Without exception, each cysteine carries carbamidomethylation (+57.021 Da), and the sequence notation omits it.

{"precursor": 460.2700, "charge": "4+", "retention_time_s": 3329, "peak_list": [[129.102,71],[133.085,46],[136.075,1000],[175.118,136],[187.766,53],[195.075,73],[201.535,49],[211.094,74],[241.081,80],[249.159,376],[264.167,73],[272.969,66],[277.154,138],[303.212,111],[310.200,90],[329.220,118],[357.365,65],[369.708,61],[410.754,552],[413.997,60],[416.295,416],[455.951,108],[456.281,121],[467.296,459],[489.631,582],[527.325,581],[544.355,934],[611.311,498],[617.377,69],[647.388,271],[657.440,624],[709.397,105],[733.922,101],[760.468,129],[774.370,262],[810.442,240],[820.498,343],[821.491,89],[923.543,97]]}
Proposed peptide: EELTRYLLYLQIKR [99%]
Elemental formula: C85H140N22O23 | Theoretical neutral mass: 1837.0462 Da | Explained intensity: 81% | Protein match: FERM domain-containing protein 3 (FRMD3, A2A2Y4) | Protein positions: 121-134 | Taxon: Homo sapiens | Observed mass: 1837.051 Da | Order not shown by the fragments: R5-L7
Explained peaks:
y1: 175.12
y2: 303.21
y3: 416.30
y4: 544.36
y5: 657.44
y5^2: 329.22
y6: 820.50
y6^2: 410.75
y7^2: 467.30
y10^3: 455.95
y11^3: 489.63
y12^3: 527.33
y4-NH3^2: 264.17
b2-H2O: 241.08
b5-H2O: 611.31
b6-H2O: 774.37
int. YL-CO: 249.16
int. YL: 277.15
immonium Y: 136.08
y10^3 13C: 456.28

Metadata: Taxon: Homo sapiens. The digest was prepared with trypsin. Fragmentation was carried out by HCD.